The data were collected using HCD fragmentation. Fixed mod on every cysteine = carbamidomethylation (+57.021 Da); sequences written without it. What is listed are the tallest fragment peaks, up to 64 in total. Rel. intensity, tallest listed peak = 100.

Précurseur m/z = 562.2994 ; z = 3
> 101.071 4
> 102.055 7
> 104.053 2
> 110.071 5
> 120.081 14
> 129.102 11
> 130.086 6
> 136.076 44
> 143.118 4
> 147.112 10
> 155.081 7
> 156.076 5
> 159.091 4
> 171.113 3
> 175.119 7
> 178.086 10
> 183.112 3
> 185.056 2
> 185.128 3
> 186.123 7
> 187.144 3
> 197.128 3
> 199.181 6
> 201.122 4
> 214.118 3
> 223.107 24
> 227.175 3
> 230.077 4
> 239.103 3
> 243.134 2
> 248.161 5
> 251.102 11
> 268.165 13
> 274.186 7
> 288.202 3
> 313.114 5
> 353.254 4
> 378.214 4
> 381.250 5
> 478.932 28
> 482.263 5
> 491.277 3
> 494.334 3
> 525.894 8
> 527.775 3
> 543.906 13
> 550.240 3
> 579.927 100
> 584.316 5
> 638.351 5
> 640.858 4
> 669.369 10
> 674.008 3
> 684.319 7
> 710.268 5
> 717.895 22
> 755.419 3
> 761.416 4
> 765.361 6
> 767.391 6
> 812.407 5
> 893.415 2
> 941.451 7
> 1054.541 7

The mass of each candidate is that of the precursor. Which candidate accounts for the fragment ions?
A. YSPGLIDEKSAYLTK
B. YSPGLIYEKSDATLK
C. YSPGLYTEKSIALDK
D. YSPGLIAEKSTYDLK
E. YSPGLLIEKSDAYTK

YSPGLLIEKSDAYTK, candidate E.

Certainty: almost certain
Peak identities: 136.076 (imm Y) | 478.932 (y_13+++) | 223.107 (a_2) | 717.895 (y_13++) | 268.165 (int. PGL) | 129.102 (y_1-H2O) | 251.102 (b_2) | 669.369 (y_12++) | 147.112 (y_1) | 941.451 (y_8) | 684.319 (y_6) | 102.055 (imm E) | 1054.541 (y_9) | 130.086 (y_1-NH3) | 381.250 (int. PGLL) | 812.407 (y_7) | 584.316 (y_10++) | 248.161 (y_2) | 482.263 (y_4) | 640.858 (y_11++) | 761.416 (y_14++) | 527.775 (y_9++) | 494.334 (int. PGLLI)